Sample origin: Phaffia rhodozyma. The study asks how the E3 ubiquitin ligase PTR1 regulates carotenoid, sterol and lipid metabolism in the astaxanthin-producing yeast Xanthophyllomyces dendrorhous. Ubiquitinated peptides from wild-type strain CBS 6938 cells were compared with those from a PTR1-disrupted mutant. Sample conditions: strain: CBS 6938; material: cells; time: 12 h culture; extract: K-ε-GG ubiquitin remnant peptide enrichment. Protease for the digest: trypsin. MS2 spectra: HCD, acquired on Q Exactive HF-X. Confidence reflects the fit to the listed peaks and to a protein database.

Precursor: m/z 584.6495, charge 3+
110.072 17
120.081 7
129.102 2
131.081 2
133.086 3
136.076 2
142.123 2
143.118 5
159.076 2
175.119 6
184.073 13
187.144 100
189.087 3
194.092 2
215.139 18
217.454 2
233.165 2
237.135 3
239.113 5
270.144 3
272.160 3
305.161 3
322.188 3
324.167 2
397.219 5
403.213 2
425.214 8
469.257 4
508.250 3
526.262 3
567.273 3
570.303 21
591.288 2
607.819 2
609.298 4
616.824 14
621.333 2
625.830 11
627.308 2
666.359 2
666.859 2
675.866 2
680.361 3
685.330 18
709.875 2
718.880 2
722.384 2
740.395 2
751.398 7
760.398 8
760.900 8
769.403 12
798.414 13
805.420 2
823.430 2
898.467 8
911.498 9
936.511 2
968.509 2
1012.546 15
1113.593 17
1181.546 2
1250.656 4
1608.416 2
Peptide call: TLTSVHTTLLDTFFR (confident, 99%)
Modifications: none; Error: +0.7 ppm; Share of listed intensity explained: 79%; Bonds covered: 12 of 14; Neutral mass: 1750.927 Da; Order taken from the database: T1-L2, S4-V5
What each peak is: y1 at 175.119; y2 at 322.188; y3 at 469.257; y4 at 570.303; y5 at 685.330; y6 at 798.414; y7 at 911.498; y8 at 1012.546; y9 at 1113.593; y10 at 1250.656; y10²⁺ at 625.830; y12²⁺ at 718.880; y13²⁺ at 769.403; b2 at 215.139; b7 at 740.395; y2-NH3 at 305.161; y10-H2O²⁺ at 616.824; y11-H2O²⁺ at 666.359; y12-H2O²⁺ at 709.875; y13-H2O²⁺ at 760.398; b6-H2O at 621.333; b7-H2O at 722.384; b8-H2O at 823.430; b9-H2O at 936.511; a2 at 187.144; TS internal at 189.087; VH internal at 237.135; HT internal at 239.113; SVH internal at 324.167; TSVH internal at 425.214; imm(H) at 110.072; imm(F) at 120.081; y11-H2O²⁺+i at 666.859; y13-H2O²⁺+i at 760.900